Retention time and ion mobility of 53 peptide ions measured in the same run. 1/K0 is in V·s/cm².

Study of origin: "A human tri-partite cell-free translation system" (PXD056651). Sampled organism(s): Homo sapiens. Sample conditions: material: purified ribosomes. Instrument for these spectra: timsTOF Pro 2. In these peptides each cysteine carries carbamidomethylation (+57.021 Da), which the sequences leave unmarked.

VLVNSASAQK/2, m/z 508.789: 18.2 min, 1/K0 0.856
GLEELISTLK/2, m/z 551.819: 90.8 min, 1/K0 0.869
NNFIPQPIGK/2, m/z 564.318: 58.5 min, 1/K0 0.878
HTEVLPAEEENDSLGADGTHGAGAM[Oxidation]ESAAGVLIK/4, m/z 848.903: 64.0 min, 1/K0 1.070
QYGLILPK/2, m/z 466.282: 63.6 min, 1/K0 0.829
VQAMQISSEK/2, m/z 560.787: 27.3 min, 1/K0 0.876
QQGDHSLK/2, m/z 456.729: 7.2 min, 1/K0 0.801
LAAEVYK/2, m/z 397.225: 26.1 min, 1/K0 0.722
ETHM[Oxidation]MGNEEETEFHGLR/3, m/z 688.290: 34.2 min, 1/K0 0.923
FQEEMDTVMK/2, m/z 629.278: 48.5 min, 1/K0 0.928
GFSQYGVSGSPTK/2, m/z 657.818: 37.1 min, 1/K0 0.931
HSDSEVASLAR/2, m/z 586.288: 21.4 min, 1/K0 0.899
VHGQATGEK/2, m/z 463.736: 0.9 min, 1/K0 0.746
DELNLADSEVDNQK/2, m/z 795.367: 50.1 min, 1/K0 1.020
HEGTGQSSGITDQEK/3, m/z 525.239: 10.3 min, 1/K0 0.742
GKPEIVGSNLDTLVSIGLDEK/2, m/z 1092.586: 91.2 min, 1/K0 1.235
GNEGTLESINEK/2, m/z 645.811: 29.6 min, 1/K0 0.923
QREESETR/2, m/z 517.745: 1.2 min, 1/K0 0.818
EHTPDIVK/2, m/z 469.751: 18.5 min, 1/K0 0.825
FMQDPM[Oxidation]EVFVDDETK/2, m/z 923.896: 70.7 min, 1/K0 1.108
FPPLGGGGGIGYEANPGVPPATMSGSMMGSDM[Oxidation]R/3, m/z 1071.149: 93.6 min, 1/K0 1.075
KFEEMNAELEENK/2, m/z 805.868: 37.2 min, 1/K0 1.019
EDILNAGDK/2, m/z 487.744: 30.6 min, 1/K0 0.810
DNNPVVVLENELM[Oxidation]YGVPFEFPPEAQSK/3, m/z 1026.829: 105.4 min, 1/K0 1.049
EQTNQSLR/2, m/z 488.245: 9.8 min, 1/K0 0.834
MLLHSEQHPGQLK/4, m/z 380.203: 25.0 min, 1/K0 0.749
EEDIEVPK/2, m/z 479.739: 35.2 min, 1/K0 0.887
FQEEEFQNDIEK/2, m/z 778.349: 51.3 min, 1/K0 1.011
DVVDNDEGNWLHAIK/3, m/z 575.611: 70.6 min, 1/K0 0.860
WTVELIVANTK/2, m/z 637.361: 83.0 min, 1/K0 0.939
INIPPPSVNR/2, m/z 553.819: 48.5 min, 1/K0 0.870
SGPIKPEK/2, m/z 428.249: 9.2 min, 1/K0 0.772
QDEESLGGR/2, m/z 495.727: 13.6 min, 1/K0 0.819
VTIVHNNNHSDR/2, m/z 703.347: 9.1 min, 1/K0 0.971
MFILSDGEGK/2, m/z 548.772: 60.8 min, 1/K0 0.874
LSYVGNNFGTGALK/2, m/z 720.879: 63.8 min, 1/K0 0.994
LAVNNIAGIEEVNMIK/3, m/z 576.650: 86.8 min, 1/K0 0.875
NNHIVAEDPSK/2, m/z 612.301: 14.2 min, 1/K0 0.888
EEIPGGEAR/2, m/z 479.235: 20.1 min, 1/K0 0.786
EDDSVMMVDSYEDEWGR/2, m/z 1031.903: 80.7 min, 1/K0 1.133
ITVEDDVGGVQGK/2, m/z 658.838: 40.3 min, 1/K0 0.931
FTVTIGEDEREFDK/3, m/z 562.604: 60.3 min, 1/K0 0.806
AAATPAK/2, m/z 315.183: 8.3 min, 1/K0 0.652
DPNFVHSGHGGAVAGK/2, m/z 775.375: 20.1 min, 1/K0 1.021
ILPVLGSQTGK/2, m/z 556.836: 57.9 min, 1/K0 0.879
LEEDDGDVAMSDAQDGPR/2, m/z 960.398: 41.2 min, 1/K0 1.099
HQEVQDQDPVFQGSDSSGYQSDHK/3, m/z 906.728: 32.4 min, 1/K0 0.952
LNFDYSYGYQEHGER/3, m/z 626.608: 53.5 min, 1/K0 0.889
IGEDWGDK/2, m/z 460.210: 29.8 min, 1/K0 0.775
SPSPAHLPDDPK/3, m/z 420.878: 26.1 min, 1/K0 0.767
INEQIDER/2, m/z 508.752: 19.8 min, 1/K0 0.823
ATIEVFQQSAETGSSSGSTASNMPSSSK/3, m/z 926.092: 58.6 min, 1/K0 1.117
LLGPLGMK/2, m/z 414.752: 62.3 min, 1/K0 0.756